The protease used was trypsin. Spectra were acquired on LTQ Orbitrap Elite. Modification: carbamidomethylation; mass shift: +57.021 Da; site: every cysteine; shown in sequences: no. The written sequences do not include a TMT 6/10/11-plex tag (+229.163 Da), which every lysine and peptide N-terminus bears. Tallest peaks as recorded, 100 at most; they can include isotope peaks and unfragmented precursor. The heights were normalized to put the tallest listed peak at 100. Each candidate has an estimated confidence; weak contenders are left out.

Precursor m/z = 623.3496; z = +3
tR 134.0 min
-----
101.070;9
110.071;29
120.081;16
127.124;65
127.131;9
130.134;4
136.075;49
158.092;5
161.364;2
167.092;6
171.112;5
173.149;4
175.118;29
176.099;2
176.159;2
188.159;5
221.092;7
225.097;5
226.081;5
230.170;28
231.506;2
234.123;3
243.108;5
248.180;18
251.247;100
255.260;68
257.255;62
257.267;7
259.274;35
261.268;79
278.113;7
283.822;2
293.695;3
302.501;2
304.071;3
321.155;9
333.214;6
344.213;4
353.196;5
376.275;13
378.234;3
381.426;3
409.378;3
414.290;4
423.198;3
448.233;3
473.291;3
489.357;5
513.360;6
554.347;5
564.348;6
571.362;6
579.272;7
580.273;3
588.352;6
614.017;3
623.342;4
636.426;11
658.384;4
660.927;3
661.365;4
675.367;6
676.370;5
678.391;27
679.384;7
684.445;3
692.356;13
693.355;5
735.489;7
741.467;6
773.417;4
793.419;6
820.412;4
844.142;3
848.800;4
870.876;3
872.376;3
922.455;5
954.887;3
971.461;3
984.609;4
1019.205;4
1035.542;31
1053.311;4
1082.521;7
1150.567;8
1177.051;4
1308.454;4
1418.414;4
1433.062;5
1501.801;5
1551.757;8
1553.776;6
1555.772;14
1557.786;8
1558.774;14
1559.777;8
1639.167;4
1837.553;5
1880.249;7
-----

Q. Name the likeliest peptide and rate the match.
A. MKDLEDNLLYR, very strong, 99%

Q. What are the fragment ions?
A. reporter ion at 127.124, reporter ion at 127.131, reporter ion at 130.134, immonium Y at 136.075, y1-NH3 at 158.092, y1 at 175.118, cleaved tag at 230.170, y2-NH3 at 321.155, a1 at 333.214, y4 at 564.348, y5-NH3 at 661.365, y5 at 678.391, y6 at 793.419, y7 at 922.455, y8 at 1035.542, y9 at 1150.567

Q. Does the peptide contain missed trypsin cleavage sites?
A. 1 skipped, after K2.

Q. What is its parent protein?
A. Dynein heavy chain, axonemal (MGAL_10B085544, A0A8B6FT09), residues 3766 to 3776.

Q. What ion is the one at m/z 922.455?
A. m/z 922.455 is due to y7, that is, the last 7 residues (EDNLLYR), charge 1+.